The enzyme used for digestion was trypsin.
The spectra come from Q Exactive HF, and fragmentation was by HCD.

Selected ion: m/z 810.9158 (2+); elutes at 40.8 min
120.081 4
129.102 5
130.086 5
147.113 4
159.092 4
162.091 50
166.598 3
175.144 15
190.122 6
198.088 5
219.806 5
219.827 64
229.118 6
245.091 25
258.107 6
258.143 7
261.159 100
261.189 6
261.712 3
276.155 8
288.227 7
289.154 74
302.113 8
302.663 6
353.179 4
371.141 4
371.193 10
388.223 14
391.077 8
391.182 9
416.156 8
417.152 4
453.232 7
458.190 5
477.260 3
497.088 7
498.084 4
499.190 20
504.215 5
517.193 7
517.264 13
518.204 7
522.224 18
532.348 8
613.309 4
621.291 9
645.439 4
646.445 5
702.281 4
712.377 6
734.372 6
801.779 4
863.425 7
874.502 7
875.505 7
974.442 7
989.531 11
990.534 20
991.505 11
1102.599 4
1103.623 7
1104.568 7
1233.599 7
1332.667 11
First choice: [Delta:H(2)C(2)]-VYVELQELVMDEK
Chance of being right: 0.85
Lower-ranked matches: other, 0.15
Modified residues: an acetaldehyde adduct on the N-terminus
Precursor mass error: +3.3 ppm
Share of listed intensity explained: 46%
Bonds covered: 10 of 12
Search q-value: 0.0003
Observed mass: 1619.817 Da
Order not fixed by the main ion series: V1-Y2, L5-Q6
Fragment ions: 261.159 (a2+); 289.154 (b2+); 522.224 (y4+); 388.223 (b3+); 517.264 (b4+); 1332.667 (y11+); 371.193 (internal-ELQ); 621.291 (y5+); 391.182 (y3+); 276.155 (y2+); 1104.568 (y9+); 258.143 (y2-H2O+); 1233.599 (y10+); 863.425 (y7+); 974.442 (y8-NH3+); 258.107 (internal-QE); 734.372 (y6+); 229.118 (internal-VE); 130.086 (y1-NH3+); 504.215 (y4-H2O+); 129.102 (y1-H2O+); 147.113 (y1+); 353.179 (internal-ELQ-H2O)